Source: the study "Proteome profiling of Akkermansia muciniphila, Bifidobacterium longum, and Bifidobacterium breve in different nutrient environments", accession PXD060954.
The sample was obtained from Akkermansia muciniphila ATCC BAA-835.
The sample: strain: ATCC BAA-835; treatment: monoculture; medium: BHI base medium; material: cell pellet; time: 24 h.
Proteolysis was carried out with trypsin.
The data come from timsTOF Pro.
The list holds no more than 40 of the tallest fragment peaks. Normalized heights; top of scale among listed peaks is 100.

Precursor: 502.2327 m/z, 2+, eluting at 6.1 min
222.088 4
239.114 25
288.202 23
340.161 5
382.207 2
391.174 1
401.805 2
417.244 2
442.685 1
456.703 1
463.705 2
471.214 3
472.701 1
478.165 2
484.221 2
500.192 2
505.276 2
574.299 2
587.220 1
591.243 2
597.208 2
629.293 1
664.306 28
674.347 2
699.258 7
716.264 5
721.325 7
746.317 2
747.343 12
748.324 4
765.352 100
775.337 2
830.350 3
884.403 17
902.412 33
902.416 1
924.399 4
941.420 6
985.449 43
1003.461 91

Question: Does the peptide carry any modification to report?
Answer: Yes, list carbamidomethylation on C4.

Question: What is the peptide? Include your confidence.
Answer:
* THTC[+57.0215]SELR, 0.99

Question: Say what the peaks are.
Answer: b2 (239.114) | y2 (288.202) | b3 (340.161) | y3 (417.244) | b4 (500.192) | b5 (587.220) | y5 (664.306) | b6 (716.264) | y6-H2O (747.343) | y6-NH3 (748.324) | y6 (765.352) | y7-H2O (884.403) | y7 (902.416) | parent (1003.461)

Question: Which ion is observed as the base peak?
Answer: The annotation at m/z 765.352 is y6, which stands for the last 6 residues (TCSELR), charge 1+.

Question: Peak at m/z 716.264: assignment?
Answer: The peak at m/z 716.264 is the ion b6, which here means the first 6 residues (THTCSE), charge 1+.